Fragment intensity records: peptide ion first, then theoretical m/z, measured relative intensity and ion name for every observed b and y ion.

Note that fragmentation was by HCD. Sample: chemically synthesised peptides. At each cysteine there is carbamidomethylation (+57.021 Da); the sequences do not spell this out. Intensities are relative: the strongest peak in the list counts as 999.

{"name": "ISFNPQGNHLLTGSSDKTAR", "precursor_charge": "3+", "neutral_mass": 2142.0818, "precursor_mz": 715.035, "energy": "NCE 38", "mz": [175.119, 201.123, 246.156, 347.204, 411.209, 461.733, 462.235, 475.299, 559.287, 590.326, 643.347, 677.358, 728.879, 764.390, 792.908, 821.411, 841.434, 898.456, 898.950, 922.459, 971.990, 995.469, 1015.506, 1035.543, 1148.627, 1285.686, 1399.729, 1456.750], "intensity": [290, 360, 70, 110, 40, 70, 70, 739, 20, 80, 110, 130, 160, 170, 40, 619, 799, 110, 70, 999, 30, 30, 90, 969, 500, 170, 30, 120], "annotation": ["y1+", "b2+", "y2+", "y3+", "y8++", "y9++", "b4+", "y4+", "b5+", "y5+", "y12++", "y6+", "y14++", "y7+", "y15++", "y8+", "y16++", "y17++", "b17++", "y9+", "y18++", "b9+", "y19++", "y10+", "y11+", "y12+", "y13+", "y14+"]}

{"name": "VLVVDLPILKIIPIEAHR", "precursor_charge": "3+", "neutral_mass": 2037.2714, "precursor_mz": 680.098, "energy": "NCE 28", "mz": [175.119, 213.160, 312.228, 361.701, 383.215, 411.297, 512.258, 526.324, 545.865, 595.374, 602.407, 625.342, 639.408, 700.443, 722.394, 756.985, 814.498, 835.478, 864.033, 913.567, 948.562, 962.628, 970.109, 1076.657, 1090.723, 1189.742, 1203.807, 1316.892, 1399.878], "intensity": [40, 549, 180, 110, 30, 30, 20, 30, 30, 20, 10, 30, 30, 300, 589, 210, 330, 100, 609, 999, 80, 40, 60, 40, 40, 20, 70, 10, 10], "annotation": ["y1+", "b2+", "b3+", "y6++", "y3+", "b4+", "y4+", "b5+", "b10++", "y10++", "b11++", "y5+", "b6+", "y12++", "y6+", "y13++", "y14++", "y7+", "y15++", "y16++", "y8+", "b9+", "y17++", "y9+", "b10+", "y10+", "b11+", "b12+", "y12+"]}

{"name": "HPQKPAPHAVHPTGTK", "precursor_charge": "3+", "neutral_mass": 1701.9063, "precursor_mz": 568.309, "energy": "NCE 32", "mz": [147.113, 235.119, 305.182, 320.674, 378.711, 406.230, 447.241, 482.759, 503.282, 522.783, 532.293, 600.823, 606.828, 640.341, 670.875, 739.410, 783.431, 810.447, 947.506, 1044.558, 1063.580, 1212.648], "intensity": [260, 869, 140, 130, 230, 150, 300, 240, 849, 380, 210, 230, 569, 410, 340, 370, 999, 569, 300, 190, 200, 470], "annotation": ["y1+", "b2+", "y3+", "y6++", "b7++", "y4+", "b8++", "b9++", "y5+", "y10++", "b10++", "b11++", "y12++", "y6+", "y13++", "y7+", "y15++", "y8+", "y9+", "y10+", "b10+", "y12+"]}

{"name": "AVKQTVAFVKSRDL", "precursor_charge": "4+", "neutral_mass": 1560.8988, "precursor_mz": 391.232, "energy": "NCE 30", "mz": [132.102, 171.113, 202.119, 264.661, 309.682, 359.216, 403.230, 427.266, 432.751, 439.266, 464.605, 468.269, 490.262, 497.628, 517.803, 528.314, 568.327, 618.357, 632.356, 696.404, 717.425, 864.494, 935.531, 1034.599], "intensity": [100, 160, 20, 30, 170, 290, 60, 90, 410, 210, 150, 879, 639, 40, 180, 320, 130, 999, 110, 40, 539, 150, 100, 30], "annotation": ["y1+", "b2+", "y3++", "b5++", "y5++", "y6++", "y3+", "b4+", "y7++", "b12+++", "y12+++", "y8++", "y4+", "y13+++", "y9++", "b5+", "y10++", "y5+", "y11++", "y12++", "y6+", "y7+", "y8+", "y9+"]}

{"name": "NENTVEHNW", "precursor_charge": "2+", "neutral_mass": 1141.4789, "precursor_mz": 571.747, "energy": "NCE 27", "mz": [205.097, 244.093, 319.140, 358.136, 393.182, 456.199, 459.183, 585.242, 684.310, 785.358, 899.401, 938.396, 1028.443], "intensity": [240, 679, 130, 140, 50, 310, 110, 410, 270, 410, 999, 130, 70], "annotation": ["y1+", "b2+", "y2+", "b3+", "y6++", "y3+", "b4+", "y4+", "y5+", "y6+", "y7+", "b8+", "y8+"]}